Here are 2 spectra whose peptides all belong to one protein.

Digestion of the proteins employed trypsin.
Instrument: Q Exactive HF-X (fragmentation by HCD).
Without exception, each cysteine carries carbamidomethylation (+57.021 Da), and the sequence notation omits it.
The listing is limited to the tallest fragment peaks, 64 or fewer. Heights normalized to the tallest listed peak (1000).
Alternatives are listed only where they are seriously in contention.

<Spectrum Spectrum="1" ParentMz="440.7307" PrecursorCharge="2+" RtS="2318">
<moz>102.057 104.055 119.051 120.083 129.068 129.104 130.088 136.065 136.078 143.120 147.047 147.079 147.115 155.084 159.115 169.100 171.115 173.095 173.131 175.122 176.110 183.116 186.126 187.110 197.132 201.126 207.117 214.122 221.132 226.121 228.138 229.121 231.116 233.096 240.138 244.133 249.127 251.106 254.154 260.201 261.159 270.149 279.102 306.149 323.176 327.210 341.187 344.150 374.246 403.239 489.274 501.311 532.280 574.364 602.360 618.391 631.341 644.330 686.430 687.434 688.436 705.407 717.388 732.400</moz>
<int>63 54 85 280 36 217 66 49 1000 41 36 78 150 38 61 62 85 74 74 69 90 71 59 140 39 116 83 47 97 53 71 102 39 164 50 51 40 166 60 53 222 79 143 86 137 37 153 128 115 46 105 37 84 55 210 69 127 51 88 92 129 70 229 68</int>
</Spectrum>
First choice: YDLDINK, probability 0.99
Assignments:
- y(1)-H2O, 129.104
- y(1)-NH3, 130.088
- Y immonium, 136.078
- y(1), 147.115
- y(2)-NH3, 244.133
- a(2), 251.106
- y(2), 261.159
- b(2), 279.102
- internal DLD, 344.150
- y(3), 374.246
- y(4), 489.274
- y(5), 602.360
- y(6), 717.388

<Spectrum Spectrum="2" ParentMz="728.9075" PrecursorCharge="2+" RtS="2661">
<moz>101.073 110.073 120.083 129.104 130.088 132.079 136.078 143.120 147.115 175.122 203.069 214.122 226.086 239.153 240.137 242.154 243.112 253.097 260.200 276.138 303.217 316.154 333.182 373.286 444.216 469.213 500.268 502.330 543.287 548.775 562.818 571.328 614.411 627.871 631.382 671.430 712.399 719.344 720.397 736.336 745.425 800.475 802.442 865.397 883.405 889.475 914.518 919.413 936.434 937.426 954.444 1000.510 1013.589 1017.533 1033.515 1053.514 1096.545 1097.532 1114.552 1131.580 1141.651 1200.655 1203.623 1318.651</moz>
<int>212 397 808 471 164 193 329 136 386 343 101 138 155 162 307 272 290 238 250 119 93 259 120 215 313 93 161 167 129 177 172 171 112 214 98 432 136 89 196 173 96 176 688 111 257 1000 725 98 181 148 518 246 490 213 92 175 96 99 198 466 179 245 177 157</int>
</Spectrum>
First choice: SDIQVNEGPTLKR, probability 0.90
Assignments:
- Q immonium, 101.073
- y(1), 175.122
- b(2), 203.069
- y(2), 303.217
- b(3), 316.154
- b(4), 444.216
- b(5), 543.287
- y(10)-NH3^2, 562.818
- y(10)^2, 571.328
- y(5), 614.411
- y(11)^2, 627.871
- y(6), 671.430
- y(7), 800.475
- y(8), 914.518
- y(9), 1013.589
- y(10), 1141.651

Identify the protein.
Large ribosomal subunit protein uL22 (rplV, A0A1D2LCI4, Brochothrix thermosphacta).

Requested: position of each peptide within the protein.
YDLDINK (66-72), SDIQVNEGPTLKR (76-88).

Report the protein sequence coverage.
In residues: 20 of 114, or 18%.